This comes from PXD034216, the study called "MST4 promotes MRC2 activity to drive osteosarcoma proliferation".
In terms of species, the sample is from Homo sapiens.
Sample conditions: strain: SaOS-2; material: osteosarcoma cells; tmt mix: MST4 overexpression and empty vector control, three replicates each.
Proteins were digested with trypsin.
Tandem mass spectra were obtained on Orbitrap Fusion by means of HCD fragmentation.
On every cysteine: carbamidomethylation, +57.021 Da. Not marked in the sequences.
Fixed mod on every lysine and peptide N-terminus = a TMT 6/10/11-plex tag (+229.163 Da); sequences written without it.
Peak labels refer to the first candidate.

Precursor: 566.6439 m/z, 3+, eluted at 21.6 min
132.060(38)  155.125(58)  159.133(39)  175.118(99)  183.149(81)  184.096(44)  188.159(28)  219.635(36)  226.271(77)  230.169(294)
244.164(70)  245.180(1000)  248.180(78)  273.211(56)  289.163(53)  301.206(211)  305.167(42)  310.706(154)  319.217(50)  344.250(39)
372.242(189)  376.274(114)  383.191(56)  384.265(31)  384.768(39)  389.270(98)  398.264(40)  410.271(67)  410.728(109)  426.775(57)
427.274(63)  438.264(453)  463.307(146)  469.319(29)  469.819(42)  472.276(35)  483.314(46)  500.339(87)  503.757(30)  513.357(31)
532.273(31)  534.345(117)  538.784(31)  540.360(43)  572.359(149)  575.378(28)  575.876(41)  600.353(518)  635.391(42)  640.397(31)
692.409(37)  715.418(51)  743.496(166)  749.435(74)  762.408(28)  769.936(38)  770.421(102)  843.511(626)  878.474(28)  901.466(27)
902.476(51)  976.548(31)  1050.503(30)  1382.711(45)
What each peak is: 219.635: b2²⁺, 230.169: whole tag, 273.211: a1, 301.206: b1, 376.274: y1, 383.191: int. PLGD, 410.271: a2, 410.728: b6²⁺, 438.264: b2, 463.307: y2, 503.757: b8²⁺, 532.273: b9²⁺, 534.345: y3, 635.391: y4, 692.409: y5, 749.435: y6, 878.474: y7
Candidate sequences:
- AHPLGDEGGTASK 99%
Modifications: only the fixed ones; Formula: C67[13C]8H122N18[15N]2O24; Calculated monoisotopic mass: 1696.9150 Da; Cleavages seen: 9 of 12; Source protein: UPF0488 protein C8orf33 (C8orf33, Q9H7E9); Protein positions: 57-69; Taxon: Homo sapiens; Precursor neutral mass: 1696.910 Da; Residues the ladder does not order: P3-D6